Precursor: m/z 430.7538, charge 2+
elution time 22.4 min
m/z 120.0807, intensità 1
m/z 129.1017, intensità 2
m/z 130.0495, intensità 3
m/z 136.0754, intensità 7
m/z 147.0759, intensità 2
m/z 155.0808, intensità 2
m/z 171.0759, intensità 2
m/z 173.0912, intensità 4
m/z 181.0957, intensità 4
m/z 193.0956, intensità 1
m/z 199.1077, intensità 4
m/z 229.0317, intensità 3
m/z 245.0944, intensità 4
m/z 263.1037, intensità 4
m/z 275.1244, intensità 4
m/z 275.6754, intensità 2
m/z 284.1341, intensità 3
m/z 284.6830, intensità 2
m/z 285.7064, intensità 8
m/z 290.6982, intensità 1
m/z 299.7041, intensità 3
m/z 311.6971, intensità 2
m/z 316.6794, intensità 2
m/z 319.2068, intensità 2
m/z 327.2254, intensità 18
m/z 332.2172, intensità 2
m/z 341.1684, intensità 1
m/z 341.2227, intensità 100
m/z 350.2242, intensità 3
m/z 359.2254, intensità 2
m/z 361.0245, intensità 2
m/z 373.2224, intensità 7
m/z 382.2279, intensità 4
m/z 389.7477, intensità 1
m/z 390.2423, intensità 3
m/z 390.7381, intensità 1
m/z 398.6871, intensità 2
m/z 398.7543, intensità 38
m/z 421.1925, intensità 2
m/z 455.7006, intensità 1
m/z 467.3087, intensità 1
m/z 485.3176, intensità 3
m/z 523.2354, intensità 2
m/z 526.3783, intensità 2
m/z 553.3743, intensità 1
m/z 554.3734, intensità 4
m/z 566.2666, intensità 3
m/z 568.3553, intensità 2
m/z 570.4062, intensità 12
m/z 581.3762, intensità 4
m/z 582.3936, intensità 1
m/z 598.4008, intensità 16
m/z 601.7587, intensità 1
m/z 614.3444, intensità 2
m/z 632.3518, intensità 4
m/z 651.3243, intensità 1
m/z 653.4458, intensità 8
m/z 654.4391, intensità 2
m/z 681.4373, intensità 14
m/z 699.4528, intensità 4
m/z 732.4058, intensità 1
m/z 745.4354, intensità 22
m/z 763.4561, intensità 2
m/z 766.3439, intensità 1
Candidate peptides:
  KRVTIM[+15.9949]P [confident, 98%]
PTMs: oxidation on M6
Formula: C37H69N11O10S
Share of listed intensity explained: 37%
Bond coverage: 4 of 6
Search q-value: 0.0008
Measured neutral mass: 859.493 Da
Order not shown by the fragments: R2-T4
Identified fragments: y2 263.1037; y6 732.4058; b4 485.3176; b5 598.4008; b5++ 299.7041; b6 745.4354; b6++ 373.2224; y2-CH4SO 199.1077; y2-H2O 245.0944; b4-H2O 467.3087; b5-NH3 581.3762; b5-H2O++ 290.6982; b6-CH4SO 681.4373; a5 570.4062; prec-CH4SO++ 398.7543

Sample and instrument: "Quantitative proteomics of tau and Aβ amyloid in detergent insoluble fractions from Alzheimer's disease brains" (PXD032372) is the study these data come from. Origin (species): Homo sapiens. Experimental condition: material: frontal cortex; clinical group: Alzheimer's disease. Digestion protease: Lys-N. Setup: Orbitrap Eclipse, HCD.